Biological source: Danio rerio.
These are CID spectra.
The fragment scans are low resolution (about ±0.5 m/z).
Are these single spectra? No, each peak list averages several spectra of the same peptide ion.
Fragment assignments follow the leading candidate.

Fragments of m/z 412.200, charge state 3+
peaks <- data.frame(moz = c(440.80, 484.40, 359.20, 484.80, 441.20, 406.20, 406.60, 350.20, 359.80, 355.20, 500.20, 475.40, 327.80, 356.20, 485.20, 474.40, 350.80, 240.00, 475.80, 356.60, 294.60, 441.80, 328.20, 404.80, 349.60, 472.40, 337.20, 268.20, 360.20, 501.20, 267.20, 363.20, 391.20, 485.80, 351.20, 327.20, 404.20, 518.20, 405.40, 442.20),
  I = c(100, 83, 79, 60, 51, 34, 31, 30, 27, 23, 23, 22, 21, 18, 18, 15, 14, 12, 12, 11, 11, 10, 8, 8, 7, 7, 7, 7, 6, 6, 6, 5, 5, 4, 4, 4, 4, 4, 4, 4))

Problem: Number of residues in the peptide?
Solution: Residue count: 10.

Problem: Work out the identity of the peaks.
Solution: [(240.00, "y5^3 or a3"), (268.20, "b3"), (337.20, "b4-H2O"), (355.20, "b4"), (359.20, "y5^2"), (406.20, "precursor-H2O^3"), (440.80, "y6^2"), (475.40, "y3 or y7-H2O^2"), (484.40, "y7^2"), (518.20, "b5")]

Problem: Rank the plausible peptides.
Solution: E[Glu->pyro-Glu]GVSYEIHYR, probability 98%

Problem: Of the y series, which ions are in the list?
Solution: y5, y6 and y7.